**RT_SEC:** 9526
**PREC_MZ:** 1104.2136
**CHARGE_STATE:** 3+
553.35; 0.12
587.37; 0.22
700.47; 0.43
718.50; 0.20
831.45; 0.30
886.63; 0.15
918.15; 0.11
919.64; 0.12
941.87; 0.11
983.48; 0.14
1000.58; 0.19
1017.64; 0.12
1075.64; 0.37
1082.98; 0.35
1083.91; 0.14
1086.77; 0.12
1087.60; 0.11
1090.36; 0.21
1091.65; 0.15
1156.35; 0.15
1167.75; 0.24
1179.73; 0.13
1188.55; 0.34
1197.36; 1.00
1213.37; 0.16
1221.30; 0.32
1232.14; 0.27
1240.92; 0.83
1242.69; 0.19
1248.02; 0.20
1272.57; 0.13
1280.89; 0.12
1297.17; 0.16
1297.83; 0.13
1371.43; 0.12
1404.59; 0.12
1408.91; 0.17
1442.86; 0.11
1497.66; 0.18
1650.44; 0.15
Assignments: y5 at 553.35; y6 +F at 700.47; y8 +SV at 886.63; y9 +N at 1000.58; y11 +EI at 1242.69; y13 +AE at 1442.86; y18^2 at 941.87; y22^2 at 1091.65; y24^2 +PN at 1197.36; y25^2 +S at 1240.92; y26^2 +L at 1297.17; y28^2 +TL at 1404.59; y29^2 +W at 1497.66; b5 at 718.50; b6 +L at 831.45; b22^2 at 1156.35; b23^2 +N at 1213.37; y9-17 at 983.48; b4-18 at 587.37
Shortlist:
1. [Carbamidomethyl]-LFWTLLSPNGGGEPTGALAEEINSVFGSFDK	35%
Neutral mass: 3309.619 Da

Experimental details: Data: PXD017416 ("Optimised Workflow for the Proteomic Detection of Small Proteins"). Organism: Bacillus subtilis subsp. subtilis str. 168. Experimental condition: strain: 168 trp+; material: cells; extract: Lys-C digest; method: LTQ Orbitrap Elite, CID. For these spectra the fragmentation method was CID. The fragment scans are low resolution (about ±0.5 m/z).